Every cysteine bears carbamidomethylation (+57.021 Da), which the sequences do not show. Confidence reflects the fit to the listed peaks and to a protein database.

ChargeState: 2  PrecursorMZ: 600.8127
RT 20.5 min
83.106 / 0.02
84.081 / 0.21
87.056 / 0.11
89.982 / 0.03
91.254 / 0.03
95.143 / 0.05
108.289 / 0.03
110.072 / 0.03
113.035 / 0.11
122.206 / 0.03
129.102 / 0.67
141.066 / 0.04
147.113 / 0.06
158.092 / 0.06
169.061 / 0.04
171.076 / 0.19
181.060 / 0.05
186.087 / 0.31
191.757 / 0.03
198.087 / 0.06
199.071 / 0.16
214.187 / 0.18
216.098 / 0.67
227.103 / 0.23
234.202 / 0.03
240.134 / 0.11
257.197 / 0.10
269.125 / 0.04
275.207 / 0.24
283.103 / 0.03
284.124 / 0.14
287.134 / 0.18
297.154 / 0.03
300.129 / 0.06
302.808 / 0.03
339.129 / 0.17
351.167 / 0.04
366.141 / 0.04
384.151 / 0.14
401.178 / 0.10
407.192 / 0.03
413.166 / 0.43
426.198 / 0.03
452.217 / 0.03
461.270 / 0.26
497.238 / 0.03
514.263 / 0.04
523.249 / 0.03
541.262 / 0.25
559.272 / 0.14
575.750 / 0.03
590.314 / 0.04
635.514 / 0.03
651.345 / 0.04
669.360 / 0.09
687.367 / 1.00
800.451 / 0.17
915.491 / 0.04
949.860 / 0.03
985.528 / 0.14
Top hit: TNANLPEGEKK
Est. probability: 99%
Runners-up: -
Modified residues: none
Theoretical neutral mass: 1199.6146 Da
Matched intensity: 78%
Bond coverage: 8 of 10
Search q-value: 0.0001
Stretches of unproven order: T1-N2, G8-E9
Marked peaks:
m/z 84.081: imm. K-NH3
m/z 87.056: imm. N
m/z 129.102: y1-H2O
m/z 147.113: y1
m/z 158.092: internal-NA-CO
m/z 186.087: internal-NA
m/z 198.087: b2-H2O
m/z 199.071: b2-NH3
m/z 216.098: b2
m/z 227.103: internal-PE
m/z 257.197: y2-H2O
m/z 269.125: b3-H2O
m/z 275.207: y2
m/z 284.124: internal-PEG
m/z 287.134: b3
m/z 300.129: internal-NAN
m/z 384.151: b4-NH3
m/z 401.178: b4
m/z 413.166: internal-PEGE
m/z 461.270: y4
m/z 497.238: b5-NH3
m/z 514.263: b5
m/z 541.262: internal-PEGEK
m/z 590.314: y5
m/z 669.360: y6-H2O
m/z 687.367: y6
m/z 800.451: y7
m/z 985.528: y9

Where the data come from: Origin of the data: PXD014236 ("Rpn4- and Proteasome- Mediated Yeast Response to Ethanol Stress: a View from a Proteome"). Organism of origin: Saccharomyces cerevisiae. Sample conditions: medium: YPD. Protein digestion was performed with trypsin. The instrument used was Q Exactive HF.